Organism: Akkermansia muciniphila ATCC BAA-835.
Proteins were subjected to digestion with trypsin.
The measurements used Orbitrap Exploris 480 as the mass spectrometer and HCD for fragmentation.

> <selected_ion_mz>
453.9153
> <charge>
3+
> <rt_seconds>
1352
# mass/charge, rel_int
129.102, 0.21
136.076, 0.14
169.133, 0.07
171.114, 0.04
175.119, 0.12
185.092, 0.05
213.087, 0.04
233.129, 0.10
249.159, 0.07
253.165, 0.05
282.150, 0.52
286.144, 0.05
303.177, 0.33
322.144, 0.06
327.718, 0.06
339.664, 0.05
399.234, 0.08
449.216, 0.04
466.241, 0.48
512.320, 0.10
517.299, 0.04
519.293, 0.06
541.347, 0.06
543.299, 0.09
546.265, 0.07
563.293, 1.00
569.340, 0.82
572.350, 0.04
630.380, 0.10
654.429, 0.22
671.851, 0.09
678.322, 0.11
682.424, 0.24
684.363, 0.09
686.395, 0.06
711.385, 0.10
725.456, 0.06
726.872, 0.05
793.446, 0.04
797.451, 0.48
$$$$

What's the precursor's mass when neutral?
M = (m/z − 1.00728) × 3 = 1358.724 Da.

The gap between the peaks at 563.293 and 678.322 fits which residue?
The spacing of 115.029 matches aspartate (D), whose residue mass is 115.027.

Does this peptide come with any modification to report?
No reportable modification.

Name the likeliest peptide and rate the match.
IRELGIDPYGAR (fairly high, 90%)

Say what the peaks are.
136.076 immonium Y
171.114 int. LG
175.119 y1
185.092 int. DP-CO
213.087 int. DP
253.165 b2-NH3
282.150 y5(2+)
303.177 y3
339.664 y6(2+)
399.234 b3
449.216 y4-NH3
466.241 y4
512.320 b4
541.347 a5
546.265 y5-NH3
563.293 y5
569.340 b5
654.429 a6
678.322 y6
682.424 b6
797.451 b7

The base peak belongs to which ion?
What appears at m/z 563.293 is y5, namely the last 5 residues (PYGAR), charge 1+.

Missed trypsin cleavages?
missed=1; after R2.

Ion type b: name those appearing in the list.
b3, b4, b5, b6 and b7.